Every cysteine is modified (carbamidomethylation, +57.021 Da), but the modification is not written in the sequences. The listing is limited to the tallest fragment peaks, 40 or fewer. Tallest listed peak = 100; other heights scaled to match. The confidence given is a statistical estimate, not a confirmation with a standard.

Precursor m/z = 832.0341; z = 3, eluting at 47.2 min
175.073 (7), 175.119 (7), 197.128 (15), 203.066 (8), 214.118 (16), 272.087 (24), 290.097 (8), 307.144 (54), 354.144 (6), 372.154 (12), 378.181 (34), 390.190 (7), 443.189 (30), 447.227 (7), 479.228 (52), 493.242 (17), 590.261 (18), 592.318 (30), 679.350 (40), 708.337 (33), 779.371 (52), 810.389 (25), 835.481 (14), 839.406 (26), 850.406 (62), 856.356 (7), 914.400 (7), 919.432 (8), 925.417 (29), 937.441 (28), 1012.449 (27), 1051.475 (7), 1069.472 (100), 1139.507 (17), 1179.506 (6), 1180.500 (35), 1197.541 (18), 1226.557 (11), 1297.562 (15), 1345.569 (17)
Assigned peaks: 307.144 is y2 +CK; 378.181 is y3 +A; 479.228 is y4 +T; 592.318 is y5 +L; 679.350 is y6 +S; 810.389 is y7 +M; 925.417 is y8 +D; 1012.449 is y9 +S; 1069.472 is y10 +G; 1197.541 is y11 +Q; 493.242 is b5; 708.337 is b7 +SQ; 779.371 is b8 +A; 390.190 is b8^2; 850.406 is b9 +A; 937.441 is b10 +S; 1139.507 is b12 +SD; 1226.557 is b13 +S; 1297.562 is b14 +A; 1051.475 is y10-H2O; 1179.506 is y11-H2O; 1180.500 is y11-NH3; 590.261 is y11-H2O^2; 919.432 is b10-H2O; 175.073 is int. SS; 203.066 is int. SD
Peptide call: KGGSYSQAASSDSAQGSDMSLTACK
Certainty: firm, 99%
Modifications: only the fixed ones
Elemental formula: C98H160N30O42S2
Cleavages seen: 17 of 24
Neutral mass: 2493.080 Da
Residues the ladder does not order: K1-Y5, S6-Q7, S11-D12, C24-K25

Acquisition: Sample origin: Homo sapiens. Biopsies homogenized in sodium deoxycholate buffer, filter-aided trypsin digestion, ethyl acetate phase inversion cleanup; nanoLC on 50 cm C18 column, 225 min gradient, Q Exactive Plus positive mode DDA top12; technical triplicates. How were the ions fragmented? By HCD.